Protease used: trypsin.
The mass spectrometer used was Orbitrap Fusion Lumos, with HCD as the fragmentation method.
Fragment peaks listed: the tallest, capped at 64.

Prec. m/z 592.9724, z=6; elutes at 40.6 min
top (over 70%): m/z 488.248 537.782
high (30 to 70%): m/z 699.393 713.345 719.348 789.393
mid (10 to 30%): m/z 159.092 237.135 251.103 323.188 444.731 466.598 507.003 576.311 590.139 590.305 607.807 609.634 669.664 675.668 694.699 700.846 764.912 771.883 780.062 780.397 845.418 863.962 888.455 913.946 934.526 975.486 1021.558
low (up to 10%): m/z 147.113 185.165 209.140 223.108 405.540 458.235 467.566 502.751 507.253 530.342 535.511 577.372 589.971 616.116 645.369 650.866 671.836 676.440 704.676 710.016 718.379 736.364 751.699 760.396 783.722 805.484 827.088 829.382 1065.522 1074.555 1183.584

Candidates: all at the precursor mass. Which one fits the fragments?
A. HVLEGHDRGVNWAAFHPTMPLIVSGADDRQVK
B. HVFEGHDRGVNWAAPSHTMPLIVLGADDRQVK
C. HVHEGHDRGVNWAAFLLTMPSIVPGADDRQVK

A, namely HVLEGHDRGVNWAAFHPTMPLIVSGADDRQVK. Ion matches (b and y): 35 for A, 8 for B and 12 for C.

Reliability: secure, 99%
Matched peaks: 147.113: y1 | 159.092: imm. W | 209.140: a2 | 237.135: b2 | 323.188: y5^2 | 405.540: b11^3 | 444.731: y8^2 | 466.598: y13^3 | 467.566: b12^3 | 488.248: y9^2 | 530.342: y4 | 537.782: y10^2 | 576.311: y16^3 | 589.971: prec-H2O^6 | 590.139: prec-NH3^6 | 590.305: prec-NH3^6+i | 607.807: b11^2 | 609.634: b16^3 | 645.369: y5 | 650.866: y12^2 | 675.668: b18^3 | 694.699: y19^3 | 699.393: y13^2 | 700.846: b12^2 | 718.379: y20^3 | 719.348: b19^3 | 736.364: b13^2 | 751.699: b20^3 | 760.396: y6 | 764.912: y14^2 | 771.883: b14^2 | 789.393: b21^3 | 827.088: b22^3 | 845.418: b15^2 | 863.962: y16^2 | 888.455: y8 | 913.946: b16^2 | 975.486: y9 | 1074.555: y10 | 1183.584: b21^2
Another precursor seems to contribute: YSEEVLAVFK (2+), giving 251.103: b2 | 577.372: y5 | 676.440: y6 | 805.484: y7 | 934.526: y8 | 1021.558: y9